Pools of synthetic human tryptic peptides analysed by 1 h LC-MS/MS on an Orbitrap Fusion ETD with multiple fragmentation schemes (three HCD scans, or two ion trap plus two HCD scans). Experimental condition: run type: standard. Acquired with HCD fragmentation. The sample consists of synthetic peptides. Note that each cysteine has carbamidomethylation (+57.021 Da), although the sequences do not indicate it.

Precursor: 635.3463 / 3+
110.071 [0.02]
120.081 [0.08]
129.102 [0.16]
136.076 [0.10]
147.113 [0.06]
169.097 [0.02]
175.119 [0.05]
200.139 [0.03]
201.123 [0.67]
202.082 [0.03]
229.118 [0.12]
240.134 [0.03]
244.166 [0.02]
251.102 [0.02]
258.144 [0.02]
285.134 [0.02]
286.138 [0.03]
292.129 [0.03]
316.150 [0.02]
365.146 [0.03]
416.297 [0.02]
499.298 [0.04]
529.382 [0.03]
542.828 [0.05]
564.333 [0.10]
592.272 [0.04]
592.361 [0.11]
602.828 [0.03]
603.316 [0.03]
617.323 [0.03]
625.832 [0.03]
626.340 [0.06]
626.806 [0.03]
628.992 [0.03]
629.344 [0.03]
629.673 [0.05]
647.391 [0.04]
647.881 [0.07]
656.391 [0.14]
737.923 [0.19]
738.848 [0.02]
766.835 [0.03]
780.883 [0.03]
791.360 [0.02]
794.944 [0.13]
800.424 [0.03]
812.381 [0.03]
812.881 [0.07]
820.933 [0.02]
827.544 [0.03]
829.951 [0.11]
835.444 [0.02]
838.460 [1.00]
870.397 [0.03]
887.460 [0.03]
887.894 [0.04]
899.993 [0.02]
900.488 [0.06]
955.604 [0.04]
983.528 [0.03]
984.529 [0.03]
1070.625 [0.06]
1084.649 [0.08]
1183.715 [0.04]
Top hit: DISNYQVEQAQVLLKR
Reliability: 99%
Could also be: -
Mods: none | Molecular formula: C83H138N24O27 | Calculated mass: 1903.0163 Da | Precursor error: +0.4 ppm | Share of listed intensity explained: 68% | Backbone bonds with an ion: 11 of 15 | Order not shown by the fragments: D1-I2, A10-V12, L14-K15
Peak identities:
- 136.076: imm Y
- 175.119: y1+
- 200.139: y3-NH3++
- 201.123: a2+
- 202.082: int. SN
- 229.118: b2+
- 292.129: int. YQ
- 316.150: b3+
- 365.146: int. SNY
- 416.297: y3+
- 529.382: y4+
- 542.828: y9++
- 592.361: y10++
- 629.344: precursor-H2O+++
- 629.673: precursor-NH3+++
- 647.391: y11-H2O++
- 647.881: y11-NH3++
- 656.391: y11++
- 737.923: y12++
- 794.944: y13++
- 827.544: y7+
- 829.951: y14-NH3++
- 838.460: y14++
- 955.604: y8+
- 1084.649: y9+
- 1183.715: y10+